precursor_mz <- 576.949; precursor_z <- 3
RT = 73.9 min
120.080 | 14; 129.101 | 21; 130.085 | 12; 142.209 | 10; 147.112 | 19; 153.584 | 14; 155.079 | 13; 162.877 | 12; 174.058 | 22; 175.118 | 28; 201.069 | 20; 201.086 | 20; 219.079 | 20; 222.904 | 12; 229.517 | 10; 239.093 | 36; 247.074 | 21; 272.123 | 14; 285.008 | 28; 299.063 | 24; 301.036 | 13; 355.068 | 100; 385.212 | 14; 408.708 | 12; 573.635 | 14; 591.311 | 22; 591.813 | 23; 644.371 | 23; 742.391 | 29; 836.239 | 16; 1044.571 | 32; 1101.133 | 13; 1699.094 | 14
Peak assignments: 175.118 is y1 +R; 644.371 is y5; 1044.571 is y9; 591.311 is y10^2 +H; 247.074 is b2 +MD; 219.079 is a2; 120.080 is Imm-F; 591.813 is y10^2 iso1
Top candidate: MDPGFHGETLQDLIR
Reliability: 90%
Alternatives: none in contention
Modifications: none; Elemental formula: C75H117N21O24S; Calculated mass: 1727.8301 Da; Intensity explained: 27%; Cleavages seen: 5 of 14; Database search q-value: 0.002; From protein: AMP-dependent synthetase and ligase (NITMOv2_2743, A0A0K2GDX8); Protein's organism: Nitrospira moscoviensis

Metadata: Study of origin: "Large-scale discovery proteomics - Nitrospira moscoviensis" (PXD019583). This one is from Nitrospira moscoviensis. Sample details: run type: fraction series; strain: M-1; genome: NZ_CP011801.1; material: cells; medium: NOB mineral salts medium with nitrite; setting: membrane bioreactor, steady state; extract: soluble protein fraction, high pH reversed-phase fractionated; fraction: high pH fraction 5. Digestion of the proteins employed trypsin. What were the spectra measured on? Q Exactive.